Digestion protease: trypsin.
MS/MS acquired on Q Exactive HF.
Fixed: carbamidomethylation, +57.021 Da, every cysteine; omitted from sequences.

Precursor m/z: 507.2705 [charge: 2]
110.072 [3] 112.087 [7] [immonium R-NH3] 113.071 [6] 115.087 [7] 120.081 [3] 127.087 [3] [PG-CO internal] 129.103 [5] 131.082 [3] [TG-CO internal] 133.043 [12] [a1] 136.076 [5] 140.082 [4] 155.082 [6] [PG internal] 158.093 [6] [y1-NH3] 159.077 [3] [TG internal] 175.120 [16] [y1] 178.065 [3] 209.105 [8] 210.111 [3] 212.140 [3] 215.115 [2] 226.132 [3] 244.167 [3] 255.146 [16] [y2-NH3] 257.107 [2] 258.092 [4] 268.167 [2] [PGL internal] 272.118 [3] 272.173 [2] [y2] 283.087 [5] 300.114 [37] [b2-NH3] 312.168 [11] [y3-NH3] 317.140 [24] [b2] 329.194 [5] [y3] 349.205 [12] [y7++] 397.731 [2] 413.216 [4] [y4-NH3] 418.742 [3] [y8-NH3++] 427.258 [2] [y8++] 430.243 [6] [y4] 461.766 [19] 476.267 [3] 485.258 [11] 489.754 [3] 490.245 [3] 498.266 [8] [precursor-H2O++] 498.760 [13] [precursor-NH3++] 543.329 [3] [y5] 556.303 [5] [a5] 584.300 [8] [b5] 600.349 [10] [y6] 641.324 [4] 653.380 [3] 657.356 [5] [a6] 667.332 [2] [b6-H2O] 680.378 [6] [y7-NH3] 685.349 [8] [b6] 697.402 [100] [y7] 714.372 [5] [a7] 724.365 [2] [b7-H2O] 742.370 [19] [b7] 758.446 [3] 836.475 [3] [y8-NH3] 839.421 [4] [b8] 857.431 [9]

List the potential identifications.
CRPGLTGPR, near certain

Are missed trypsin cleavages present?
Zero.